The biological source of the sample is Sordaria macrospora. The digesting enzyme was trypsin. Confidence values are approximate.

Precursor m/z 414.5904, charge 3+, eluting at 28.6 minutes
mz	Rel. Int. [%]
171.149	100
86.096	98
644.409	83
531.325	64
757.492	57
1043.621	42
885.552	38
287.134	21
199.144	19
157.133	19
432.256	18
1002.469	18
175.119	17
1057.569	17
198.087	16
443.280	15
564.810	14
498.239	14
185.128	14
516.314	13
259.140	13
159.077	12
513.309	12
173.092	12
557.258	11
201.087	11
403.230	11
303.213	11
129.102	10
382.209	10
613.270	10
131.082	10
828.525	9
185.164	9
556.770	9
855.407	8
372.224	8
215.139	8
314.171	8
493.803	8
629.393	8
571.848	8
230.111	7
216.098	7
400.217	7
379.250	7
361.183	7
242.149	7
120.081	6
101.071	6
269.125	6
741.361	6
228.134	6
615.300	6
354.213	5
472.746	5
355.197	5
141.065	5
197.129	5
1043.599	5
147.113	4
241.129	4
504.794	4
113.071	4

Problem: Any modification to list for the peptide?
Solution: Modifications to report: none.

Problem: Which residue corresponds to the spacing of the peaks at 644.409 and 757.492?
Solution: The interval measures 113.083 and matches leucine or isoleucine (L/I), residue mass 113.084.

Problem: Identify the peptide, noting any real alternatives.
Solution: VVGTGALLVERK, probability 99%

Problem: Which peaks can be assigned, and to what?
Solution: {"a2+": 171.149, "L/I immonium": 86.096, "y5+": 644.409, "y4+": 531.325, "y6+": 757.492, "y10+": 1043.621, "y8+": 885.552, "int GTGA": 287.134, "b2+": 199.144, "int AL-CO": 157.133, "y3+": 432.256, "int GTG-H2O": 198.087, "y8++": 443.280, "int AL": 185.128, "int GT": 159.077, "y4-H2O+": 513.309, "y2+": 303.213, "y1-H2O+": 129.102, "int GT-CO": 131.082, "y7+": 828.525, "y9++": 493.803, "y11++": 571.848, "int TGA": 230.111, "int GTG": 216.098, "y6++": 379.250, "int GAL": 242.149, "int GT-H2O": 141.065, "y1+": 147.113}